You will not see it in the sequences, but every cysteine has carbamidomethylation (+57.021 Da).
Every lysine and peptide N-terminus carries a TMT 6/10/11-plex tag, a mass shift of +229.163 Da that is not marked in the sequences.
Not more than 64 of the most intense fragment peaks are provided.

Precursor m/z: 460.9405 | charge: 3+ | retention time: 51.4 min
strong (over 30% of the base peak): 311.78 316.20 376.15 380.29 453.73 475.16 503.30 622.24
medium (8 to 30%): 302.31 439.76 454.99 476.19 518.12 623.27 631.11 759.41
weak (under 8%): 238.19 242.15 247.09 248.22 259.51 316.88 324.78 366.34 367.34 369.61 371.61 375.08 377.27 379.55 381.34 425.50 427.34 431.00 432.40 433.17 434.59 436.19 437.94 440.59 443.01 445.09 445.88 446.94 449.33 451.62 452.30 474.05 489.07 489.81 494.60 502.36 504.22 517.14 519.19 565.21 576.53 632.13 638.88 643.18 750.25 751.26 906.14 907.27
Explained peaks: 376.15: y1 | 475.16: y2 | 622.24: y3 | 311.78: y3^2 | 750.25: y4 | 518.12: b2 | 631.11: b3 | 316.20: b3^2 | 759.41: b4 | 380.29: b4^2 | 453.73: b5^2 | 503.30: b6^2 | 454.99: precursor-H2O^3 | 377.27: y1 iso1 | 476.19: y2 iso1 | 519.19: b2 iso1 | 623.27: y3 iso1 | 632.13: b3 iso1 | 751.26: y4 iso1
Best hit: CQLQFVK (very high)
Modified residues: only the fixed ones | Molecular formula: C57[13C]8H107N13[15N]2O15S | Cleavages seen: 5 of 6 | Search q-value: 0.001 | Neutral mass: 1379.800 Da | Order not shown by the fragments: C1-Q2

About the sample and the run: The sample was prepared from Mus musculus. Peptides were produced with trypsin as the protease. These are CID spectra. Fragments were measured at unit resolution, so match them within 0.5 m/z.